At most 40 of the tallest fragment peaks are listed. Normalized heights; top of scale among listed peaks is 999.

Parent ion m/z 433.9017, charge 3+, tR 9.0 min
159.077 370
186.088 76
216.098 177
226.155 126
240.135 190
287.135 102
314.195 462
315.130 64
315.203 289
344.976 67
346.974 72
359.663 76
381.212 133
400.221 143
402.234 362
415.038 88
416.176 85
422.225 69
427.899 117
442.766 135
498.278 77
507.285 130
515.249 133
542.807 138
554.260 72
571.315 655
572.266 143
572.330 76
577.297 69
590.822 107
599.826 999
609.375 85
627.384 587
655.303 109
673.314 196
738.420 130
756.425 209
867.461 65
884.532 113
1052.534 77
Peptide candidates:
  [Carbamidomethyl]-TGAEKEPKSPAK (confidence 0.80)
Observed mass: 1298.683 Da
Identified fragments: 315.20 (y3), 402.23 (y4), 627.38 (y6), 314.20 (y6 2+), 756.43 (y7), 442.77 (y8 2+), 507.29 (y9 2+), 542.81 (y10 2+), 571.32 (y11 2+), 381.21 (y11 3+), 159.08 (b1), 216.10 (b2), 287.14 (b3), 416.18 (b4), 673.31 (b6), 577.30 (b11 2+), 609.38 (y6-H2O), 738.42 (y7-H2O), 498.28 (y9-H2O 2+), 655.30 (b6-H2O), 427.90 (precursor-H2O 3+), 226.16 (int PK)

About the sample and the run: Biological source: Nicotiana benthamiana. For digestion, trypsin was used. Spectra from Q Exactive, fragmentation method HCD.